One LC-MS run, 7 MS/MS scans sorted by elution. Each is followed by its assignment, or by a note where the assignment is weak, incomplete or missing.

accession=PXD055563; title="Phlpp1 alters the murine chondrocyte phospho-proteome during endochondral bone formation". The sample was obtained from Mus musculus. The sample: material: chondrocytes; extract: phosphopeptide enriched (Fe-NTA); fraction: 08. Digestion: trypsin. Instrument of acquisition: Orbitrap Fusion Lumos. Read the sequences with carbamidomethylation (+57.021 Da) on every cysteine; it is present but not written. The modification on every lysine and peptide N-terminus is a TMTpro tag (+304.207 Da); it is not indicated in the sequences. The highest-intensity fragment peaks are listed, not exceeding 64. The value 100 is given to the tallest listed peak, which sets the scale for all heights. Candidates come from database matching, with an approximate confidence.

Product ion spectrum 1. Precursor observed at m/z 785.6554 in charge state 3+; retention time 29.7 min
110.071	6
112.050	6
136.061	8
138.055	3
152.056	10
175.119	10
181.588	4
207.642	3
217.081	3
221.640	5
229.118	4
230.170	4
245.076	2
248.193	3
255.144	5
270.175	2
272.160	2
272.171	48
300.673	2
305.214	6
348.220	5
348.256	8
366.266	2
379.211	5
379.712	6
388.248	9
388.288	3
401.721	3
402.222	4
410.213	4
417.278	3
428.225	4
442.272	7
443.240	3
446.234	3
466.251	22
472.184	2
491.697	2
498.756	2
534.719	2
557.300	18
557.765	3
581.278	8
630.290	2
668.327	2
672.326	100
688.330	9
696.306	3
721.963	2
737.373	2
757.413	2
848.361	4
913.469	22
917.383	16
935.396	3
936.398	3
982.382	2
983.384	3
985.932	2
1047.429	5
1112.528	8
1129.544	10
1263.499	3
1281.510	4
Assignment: HDDLQTDES(+79.97)SM(+15.99)DDGHPR
Reliability: 50%
Also possible: HDDLQTDESS(+79.97)M(+15.99)DDGHPR (prob. 40%); HDDLQT(+79.97)DESSM(+15.99)DDGHPR (prob. 5%)
Localization is not certain.
Observed mass: 2353.944 Da
Fragment assignments (first sequence): 175.119 [y1]; 272.171 [y2]; 466.251 [y4]; 581.278 [y5]; 696.306 [y6]; 442.272 [b1]; 221.640 [b1^2+]; 557.300 [b2]; 672.326 [b3]; 913.469 [b5]; 1129.544 [b7]; 255.144 [y2-NH3]; 498.756 [b6-H2O^2+]; 217.081 [TD internal]; 229.118 [DL internal]; 245.076 [DE internal]; 110.071 [Imm-H]; 305.214 [whole tag]

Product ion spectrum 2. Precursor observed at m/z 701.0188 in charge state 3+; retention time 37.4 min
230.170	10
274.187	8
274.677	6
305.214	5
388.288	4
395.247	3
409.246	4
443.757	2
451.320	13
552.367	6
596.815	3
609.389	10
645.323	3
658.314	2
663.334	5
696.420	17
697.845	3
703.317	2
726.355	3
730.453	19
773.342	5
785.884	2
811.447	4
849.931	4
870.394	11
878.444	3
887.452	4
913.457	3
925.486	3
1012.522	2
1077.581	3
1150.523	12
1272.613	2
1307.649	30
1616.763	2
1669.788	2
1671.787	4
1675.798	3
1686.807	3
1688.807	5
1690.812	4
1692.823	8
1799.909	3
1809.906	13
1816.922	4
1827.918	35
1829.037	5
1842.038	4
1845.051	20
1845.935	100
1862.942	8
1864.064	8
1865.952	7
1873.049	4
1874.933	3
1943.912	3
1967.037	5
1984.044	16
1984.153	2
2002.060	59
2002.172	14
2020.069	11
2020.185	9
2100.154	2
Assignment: SRLS(+79.97)SSSSNDSGTK
Reliability: 45%
Also possible: SRLSS(+79.97)SSSNDSGTK (prob. 40%); SRLSSSS(+79.97)SNDSGTK (prob. 5%); SRLSSS(+79.97)SSNDSGTK (prob. 5%)
Localization is not certain.
Observed mass: 2100.035 Da
Fragment assignments (first sequence): 451.320 [y1]; 552.367 [y2]; 609.389 [y3]; 696.420 [y4]; 811.447 [y5]; 925.486 [y6]; 1012.522 [y7]; 274.677 [b2^2+]; 703.317 [b10^2+]; 730.453 [b4-H3PO4]; 409.246 [b5-H3PO4^2+]; 596.815 [b9-H3PO4^2+]; 1307.649 [b10-H3PO4]; 697.845 [b11-H3PO4^2+]; 726.355 [b12-H3PO4^2+]; 305.214 [whole tag]

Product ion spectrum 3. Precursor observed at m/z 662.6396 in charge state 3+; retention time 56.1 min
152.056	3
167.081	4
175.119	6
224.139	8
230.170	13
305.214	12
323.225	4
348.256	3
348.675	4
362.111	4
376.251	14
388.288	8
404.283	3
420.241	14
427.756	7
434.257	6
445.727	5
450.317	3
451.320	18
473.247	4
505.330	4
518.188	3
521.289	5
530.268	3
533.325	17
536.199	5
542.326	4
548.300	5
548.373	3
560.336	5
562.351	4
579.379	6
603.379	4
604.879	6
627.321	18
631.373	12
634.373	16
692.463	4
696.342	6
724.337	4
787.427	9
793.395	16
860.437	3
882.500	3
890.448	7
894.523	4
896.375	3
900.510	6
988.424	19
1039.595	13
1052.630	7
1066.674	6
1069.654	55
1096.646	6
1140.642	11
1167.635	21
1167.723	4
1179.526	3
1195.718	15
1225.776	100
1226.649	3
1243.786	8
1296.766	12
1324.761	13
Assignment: APSASS(+79.97)LPPS(+79.97)PGPNSR
Reliability: 50%
Also possible: APSAS(+79.97)SLPPS(+79.97)PGPNSR (prob. 45%)
Localization is not certain.
Observed mass: 1984.897 Da
Fragment assignments (first sequence): 175.119 [y1]; 473.247 [y4]; 530.268 [y5]; 627.321 [y6]; 988.424 [y9]; 376.251 [b1]; 560.336 [b3]; 631.373 [b4]; 696.342 [y7-H3PO4]; 348.675 [y7-H3PO4^2+]; 793.395 [y8-H3PO4]; 890.448 [y9-H3PO4]; 445.727 [y9-H3PO4^2+]; 542.326 [b3-H2O]; 787.427 [b6-H3PO4]; 900.510 [b7-H3PO4]; 348.256 [a1]; 603.379 [a4]; 362.111 [PPS(+79.97) internal]; 305.214 [whole tag]

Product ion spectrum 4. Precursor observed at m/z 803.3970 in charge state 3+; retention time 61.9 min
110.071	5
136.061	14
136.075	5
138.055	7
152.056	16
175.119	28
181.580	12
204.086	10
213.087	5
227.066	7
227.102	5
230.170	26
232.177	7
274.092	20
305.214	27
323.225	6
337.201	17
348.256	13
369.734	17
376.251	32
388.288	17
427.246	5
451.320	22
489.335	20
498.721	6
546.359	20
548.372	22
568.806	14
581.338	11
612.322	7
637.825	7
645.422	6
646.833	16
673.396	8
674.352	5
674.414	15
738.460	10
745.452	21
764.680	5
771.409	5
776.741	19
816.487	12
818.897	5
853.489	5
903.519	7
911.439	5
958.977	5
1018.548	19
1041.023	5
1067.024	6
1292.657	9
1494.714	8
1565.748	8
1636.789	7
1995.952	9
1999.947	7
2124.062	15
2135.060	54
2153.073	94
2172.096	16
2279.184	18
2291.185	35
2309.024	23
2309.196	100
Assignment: ALGQAASDS(+79.97)SGPEDMKR
Reliability: 85%
Also possible: ALGQAASDSS(+79.97)GPEDMKR (prob. 15%)
Localization is not certain.
Modifications: phosphorylation on S9; Precursor mass error: -0.3 ppm; Backbone bonds with an ion: 13 of 16; Observed mass: 2407.169 Da; Order not fixed by the main ion series: G11-E13, M15-K16
Fragment assignments (first sequence): 175.119 [y1]; 738.460 [y3]; 369.734 [y3^2+]; 853.489 [y4]; 427.246 [y4^2+]; 568.806 [y7^2+]; 612.322 [y8^2+]; 376.251 [b1]; 489.335 [b2]; 546.359 [b3]; 674.414 [b4]; 745.452 [b5]; 816.487 [b6]; 903.519 [b7]; 1018.548 [b8]; 1292.657 [y9-H3PO4]; 646.833 [y9-H3PO4^2+]; 1494.714 [y11-H3PO4]; 1565.748 [y12-H3PO4]; 1636.789 [y13-H3PO4]; 818.897 [y13-H3PO4^2+]; 911.439 [y15-H3PO4^2+]; 348.256 [a1]; 305.214 [whole tag]

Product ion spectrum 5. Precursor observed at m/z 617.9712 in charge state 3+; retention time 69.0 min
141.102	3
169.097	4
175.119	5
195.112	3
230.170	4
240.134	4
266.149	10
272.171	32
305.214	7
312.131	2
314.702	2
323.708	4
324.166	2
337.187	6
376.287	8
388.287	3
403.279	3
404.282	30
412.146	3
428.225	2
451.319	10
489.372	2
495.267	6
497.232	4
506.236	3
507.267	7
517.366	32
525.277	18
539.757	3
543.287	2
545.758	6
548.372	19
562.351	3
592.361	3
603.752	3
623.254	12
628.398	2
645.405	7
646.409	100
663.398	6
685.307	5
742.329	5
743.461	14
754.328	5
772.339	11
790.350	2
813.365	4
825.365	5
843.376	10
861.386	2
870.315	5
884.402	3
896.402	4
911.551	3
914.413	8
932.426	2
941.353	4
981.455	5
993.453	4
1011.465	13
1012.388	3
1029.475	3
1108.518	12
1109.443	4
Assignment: VIEPPAASCPSS(+79.97)PR
Reliability: 90%
Also possible: VIEPPAASCPS(+79.97)SPR (prob. 5%)
Localization is not certain.
Modifications: phosphorylation on S12; Precursor mass error: -0.3 ppm; Backbone bonds with an ion: 10 of 13; Observed mass: 1850.892 Da; Order not fixed by the main ion series: S8-C9, P10-S12
Fragment assignments (first sequence): 175.119 [y1]; 272.171 [y2]; 623.254 [y5]; 312.131 [y5^2+]; 870.315 [y7]; 941.353 [y8]; 1012.388 [y9]; 1109.443 [y10]; 603.752 [y11^2+]; 404.282 [b1]; 517.366 [b2]; 646.409 [b3]; 743.461 [b4]; 911.551 [b6]; 428.225 [y4-H3PO4]; 525.277 [y5-H3PO4]; 685.307 [y6-H3PO4]; 772.339 [y7-H3PO4]; 843.376 [y8-H3PO4]; 914.413 [y9-H3PO4]; 1011.465 [y10-H3PO4]; 506.236 [y10-H3PO4^2+]; 1108.518 [y11-H3PO4]; 628.398 [b3-H2O]; 376.287 [a1]; 489.372 [a2]; 141.102 [PA-CO internal]; 169.097 [PA internal]; 195.112 [PP internal]; 240.134 [PAA internal]; 266.149 [PPA internal]; 337.187 [PPAA internal]; 305.214 [whole tag]

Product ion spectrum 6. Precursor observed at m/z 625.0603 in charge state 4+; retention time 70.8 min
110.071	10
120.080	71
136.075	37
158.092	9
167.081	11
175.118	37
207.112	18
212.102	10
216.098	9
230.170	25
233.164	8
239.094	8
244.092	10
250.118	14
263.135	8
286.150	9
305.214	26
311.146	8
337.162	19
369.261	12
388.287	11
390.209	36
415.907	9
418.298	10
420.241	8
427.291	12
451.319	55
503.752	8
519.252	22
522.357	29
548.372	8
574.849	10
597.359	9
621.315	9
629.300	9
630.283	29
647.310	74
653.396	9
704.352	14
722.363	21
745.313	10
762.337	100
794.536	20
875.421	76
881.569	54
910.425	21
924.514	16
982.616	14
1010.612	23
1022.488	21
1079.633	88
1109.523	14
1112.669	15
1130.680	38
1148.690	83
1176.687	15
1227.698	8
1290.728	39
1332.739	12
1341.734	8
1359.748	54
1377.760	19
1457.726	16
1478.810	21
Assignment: KGSES(+79.97)PNSFLDQESQR
Reliability: 99%
Also possible: none
Modifications: phosphorylation on S5; Precursor mass error: -0.9 ppm; Backbone bonds with an ion: 12 of 15; Observed mass: 2496.212 Da; Order not fixed by the main ion series: S5-N7, S14-Q15
Fragment assignments: 175.118 [y1]; 390.209 [y3]; 519.252 [y4]; 647.310 [y5]; 762.337 [y6]; 875.421 [y7]; 1022.488 [y8]; 1109.523 [y9]; 369.261 [b1^2+]; 794.536 [b2]; 881.569 [b3]; 1010.612 [b4]; 158.092 [y1-NH3]; 286.150 [y2-NH3]; 629.300 [y5-H2O]; 630.283 [y5-NH3]; 745.313 [y6-NH3]; 1079.633 [b5-H3PO4]; 1176.687 [b6-H3PO4]; 1290.728 [b7-H3PO4]; 1377.760 [b8-H3PO4]; 1457.726 [b8-H2O]; 982.616 [a4]; 212.102 [PN internal]; 216.098 [SQ internal]; 244.092 [DQ internal]; 120.080 [Imm-F]; 305.214 [whole tag]

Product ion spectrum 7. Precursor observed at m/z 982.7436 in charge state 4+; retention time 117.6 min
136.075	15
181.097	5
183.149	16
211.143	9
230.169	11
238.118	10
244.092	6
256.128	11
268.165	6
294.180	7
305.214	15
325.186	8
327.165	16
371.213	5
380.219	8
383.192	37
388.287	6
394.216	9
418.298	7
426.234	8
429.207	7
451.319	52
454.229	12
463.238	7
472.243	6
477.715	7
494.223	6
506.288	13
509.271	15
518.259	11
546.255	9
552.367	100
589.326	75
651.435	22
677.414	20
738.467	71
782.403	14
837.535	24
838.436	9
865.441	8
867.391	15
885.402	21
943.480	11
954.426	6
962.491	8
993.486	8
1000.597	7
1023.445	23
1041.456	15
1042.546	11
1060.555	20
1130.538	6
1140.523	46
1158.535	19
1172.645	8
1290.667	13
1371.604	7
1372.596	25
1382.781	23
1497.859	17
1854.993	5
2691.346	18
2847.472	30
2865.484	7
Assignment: SNT(+79.97)PTSSVPSAAVT(+79.97)PLNESLQPLGDYVSVTK
Reliability: 45%
Also possible: SNT(+79.97)PTSSVPS(+79.97)AAVTPLNESLQPLGDYVSVTK (prob. 25%); SNT(+79.97)PTSSVPSAAVTPLNES(+79.97)LQPLGDYVSVTK (prob. 15%)
Localization is not certain.
Observed mass: 3926.945 Da
Fragment assignments (first sequence): 451.319 [y1]; 552.367 [y2]; 651.435 [y3]; 738.467 [y4]; 837.535 [y5]; 1000.597 [y6]; 1172.645 [y8]; 1382.781 [y10]; 506.288 [b2]; 885.402 [b5]; 1158.535 [b8]; 589.326 [b3-H3PO4]; 867.391 [b5-H2O]; 954.426 [b6-H2O]; 1041.456 [b7-H2O]; 1060.555 [b8-H3PO4]; 1140.523 [b8-H2O]; 1130.538 [a8]; 183.149 [PL-CO internal]; 211.143 [PL internal]; 238.118 [PSA-H2O internal]; 244.092 [NE internal]; 256.128 [PSA internal]; 268.165 [PLG internal]; 325.186 [PLN internal]; 327.165 [PSAA internal]; 383.192 [PLGD internal]; 426.234 [SLQP internal]; 454.229 [PLNE internal]; 472.243 [PTSSV internal]; 546.255 [PLGDY internal]; 136.075 [Imm-Y]; 305.214 [whole tag]